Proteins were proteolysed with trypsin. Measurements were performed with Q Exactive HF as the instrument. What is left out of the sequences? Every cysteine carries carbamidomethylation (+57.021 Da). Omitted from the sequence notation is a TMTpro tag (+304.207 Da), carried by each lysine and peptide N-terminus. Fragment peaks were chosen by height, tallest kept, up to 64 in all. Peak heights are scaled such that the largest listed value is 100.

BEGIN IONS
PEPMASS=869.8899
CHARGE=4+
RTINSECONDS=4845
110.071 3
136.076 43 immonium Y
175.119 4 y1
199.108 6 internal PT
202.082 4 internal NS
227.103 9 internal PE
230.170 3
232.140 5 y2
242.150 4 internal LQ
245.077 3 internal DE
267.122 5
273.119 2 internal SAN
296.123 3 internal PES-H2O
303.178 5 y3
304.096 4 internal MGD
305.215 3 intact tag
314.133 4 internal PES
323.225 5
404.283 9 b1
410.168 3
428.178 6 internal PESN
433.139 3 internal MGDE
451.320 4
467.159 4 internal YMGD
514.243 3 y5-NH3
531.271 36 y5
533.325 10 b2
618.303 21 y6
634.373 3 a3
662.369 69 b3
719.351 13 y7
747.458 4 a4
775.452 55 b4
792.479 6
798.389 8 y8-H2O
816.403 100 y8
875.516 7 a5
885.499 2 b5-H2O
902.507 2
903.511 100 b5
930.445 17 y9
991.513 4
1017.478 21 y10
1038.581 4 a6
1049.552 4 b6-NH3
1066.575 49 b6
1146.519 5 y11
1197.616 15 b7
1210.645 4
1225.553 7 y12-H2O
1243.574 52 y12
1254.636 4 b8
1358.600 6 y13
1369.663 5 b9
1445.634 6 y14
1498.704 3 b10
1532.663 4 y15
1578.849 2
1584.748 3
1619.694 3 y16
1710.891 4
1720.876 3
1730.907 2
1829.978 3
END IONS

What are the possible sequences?
VEELQYMGDESSANSSSDPESNPTSPMAGR
Certainty: firm, 99%

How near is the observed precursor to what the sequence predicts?
We calculate m/z 869.8902, so the error is -0.3 ppm.

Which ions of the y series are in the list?
y1, y2, y3, y5, y6, y7, y8, y9, y10, y11, y12, y13, y14, y15 and y16.

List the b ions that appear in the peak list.
b1, b2, b3, b4, b5, b6, b7, b8, b9 and b10.